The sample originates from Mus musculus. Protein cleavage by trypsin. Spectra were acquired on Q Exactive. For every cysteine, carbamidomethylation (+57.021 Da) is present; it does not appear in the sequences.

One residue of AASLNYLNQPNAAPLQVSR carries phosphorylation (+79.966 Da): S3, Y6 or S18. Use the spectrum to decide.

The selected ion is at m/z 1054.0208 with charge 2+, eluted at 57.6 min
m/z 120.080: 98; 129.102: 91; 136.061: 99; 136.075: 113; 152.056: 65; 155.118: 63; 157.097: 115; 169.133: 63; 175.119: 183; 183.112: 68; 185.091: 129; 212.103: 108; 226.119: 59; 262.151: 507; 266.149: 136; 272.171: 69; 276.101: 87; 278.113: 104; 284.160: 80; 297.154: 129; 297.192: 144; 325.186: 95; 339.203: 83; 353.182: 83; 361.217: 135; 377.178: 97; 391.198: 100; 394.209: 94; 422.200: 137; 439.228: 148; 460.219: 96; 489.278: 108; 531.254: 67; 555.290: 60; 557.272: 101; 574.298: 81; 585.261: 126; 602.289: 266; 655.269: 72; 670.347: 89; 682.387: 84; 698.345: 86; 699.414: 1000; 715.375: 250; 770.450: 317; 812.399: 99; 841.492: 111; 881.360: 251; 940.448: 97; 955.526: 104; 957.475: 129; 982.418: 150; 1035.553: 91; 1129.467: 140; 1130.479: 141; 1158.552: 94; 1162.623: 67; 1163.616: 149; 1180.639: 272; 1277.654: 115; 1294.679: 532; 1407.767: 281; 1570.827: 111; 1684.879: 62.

The modification is located at S3, i.e. AAS[Phospho]LNYLNQPNAAPLQVSR. Supporting ion data: y14 at 1570.827 and y15 at 1684.879. Fit: S3, not Y6. When tested against y2 at 262.151, y6 at 699.414 and y12 at 1294.679, the placement at S3 holds and the placement at S18 does not.

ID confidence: 99%
Annotation: 699.414 y6; 1294.679 y12; 262.151 y2; 770.450 y7; 1407.767 y13; 1180.639 y11; 602.289 b6-H3PO4; 715.375 b7-H3PO4; 175.119 y1; 1163.616 y11-NH3; 439.228 b5-H3PO4; 361.217 y3; 957.475 b9-H3PO4; 1277.654 y12-NH3; 136.075 Imm-Y; 1570.827 y14; 841.492 y8; 489.278 y4; 212.103 b3-H3PO4; 278.113 internal-NY; 955.526 y9; 391.198 internal-LNY; 325.186 b4-H3PO4; 1035.553 y10-NH3; 682.387 y6-NH3; 339.203 internal-PLQ; 1162.623 y11-H2O; 1684.879 y15; 226.119 internal-QP